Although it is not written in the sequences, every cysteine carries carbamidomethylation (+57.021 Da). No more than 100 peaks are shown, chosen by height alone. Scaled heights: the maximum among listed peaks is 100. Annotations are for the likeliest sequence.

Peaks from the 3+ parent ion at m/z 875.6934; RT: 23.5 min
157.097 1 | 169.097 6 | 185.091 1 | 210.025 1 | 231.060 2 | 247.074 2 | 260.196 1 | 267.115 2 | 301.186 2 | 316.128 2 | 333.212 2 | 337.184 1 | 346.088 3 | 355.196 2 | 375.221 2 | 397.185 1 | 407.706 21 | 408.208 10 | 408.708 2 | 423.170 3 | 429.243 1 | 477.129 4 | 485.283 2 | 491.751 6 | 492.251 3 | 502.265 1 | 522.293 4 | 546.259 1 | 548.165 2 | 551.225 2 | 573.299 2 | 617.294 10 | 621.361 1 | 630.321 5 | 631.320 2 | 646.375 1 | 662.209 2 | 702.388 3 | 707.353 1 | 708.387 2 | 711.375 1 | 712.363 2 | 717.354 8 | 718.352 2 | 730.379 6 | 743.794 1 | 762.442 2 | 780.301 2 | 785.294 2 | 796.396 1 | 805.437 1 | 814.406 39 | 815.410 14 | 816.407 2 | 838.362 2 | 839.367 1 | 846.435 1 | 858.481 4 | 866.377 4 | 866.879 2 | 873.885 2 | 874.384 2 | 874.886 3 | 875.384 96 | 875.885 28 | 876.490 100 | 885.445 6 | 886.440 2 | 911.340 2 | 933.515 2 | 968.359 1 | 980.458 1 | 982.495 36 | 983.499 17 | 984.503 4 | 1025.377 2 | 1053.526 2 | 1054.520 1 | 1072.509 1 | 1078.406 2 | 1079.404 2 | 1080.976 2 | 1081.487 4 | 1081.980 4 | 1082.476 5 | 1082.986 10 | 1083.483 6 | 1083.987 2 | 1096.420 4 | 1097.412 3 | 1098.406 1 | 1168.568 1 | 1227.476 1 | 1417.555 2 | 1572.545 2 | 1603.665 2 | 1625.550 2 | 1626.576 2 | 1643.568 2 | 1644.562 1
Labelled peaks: y3 = 301.19, y5 = 429.24, y7 = 573.30, y8 = 630.32, y9 = 717.35, y10 = 814.41, y10++ = 407.71, y11 = 885.45, y12 = 982.50, y12++ = 491.75, y13 = 1053.53, y14 = 1168.57, b3 = 423.17, b5 = 551.23, b8 = 780.30, b9 = 911.34, b10 = 968.36, b11 = 1025.38, b12 = 1096.42, b13 = 1227.48, b16 = 1572.55, b17 = 1643.57, y4-NH3 = 355.20, y10-H2O = 796.40, b12-H2O = 1078.41, b17-H2O = 1625.55, b17-NH3 = 1626.58, a2 = 267.12, int. PS-CO = 157.10, int. AP = 169.10, int. PS = 185.09, int. DD = 231.06, int. DM = 247.07, int. APAP = 337.18, int. DDD = 346.09, int. MDDD = 477.13, y10++ M+1 = 408.21, y10++ M+2 = 408.71, y12++ M+1 = 492.25, y8 M+1 = 631.32, y9 M+1 = 718.35, y10 M+1 = 815.41, y10 M+2 = 816.41, y12 M+1 = 983.50, y12 M+2 = 984.50, y13 M+1 = 1054.52, b12-H2O M+1 = 1079.40, b17 M+1 = 1644.56
Candidate: MYQGAGGDMGGAMDDDAPAPSGGSGAGPK - 0.99
Matched intensity: 41%
Cleavages seen: 18 of 28
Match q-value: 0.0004
Precursor neutral mass: 2624.058 Da

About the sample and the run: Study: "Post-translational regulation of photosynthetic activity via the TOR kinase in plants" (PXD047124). The specimen is from Nicotiana benthamiana. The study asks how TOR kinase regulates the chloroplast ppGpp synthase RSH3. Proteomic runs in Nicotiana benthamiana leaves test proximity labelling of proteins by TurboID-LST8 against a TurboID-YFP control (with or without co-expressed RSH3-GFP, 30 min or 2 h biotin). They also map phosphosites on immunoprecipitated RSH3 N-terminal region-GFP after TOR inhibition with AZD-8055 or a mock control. The digest was prepared with trypsin. Note that the data were acquired on Q Exactive with HCD fragmentation.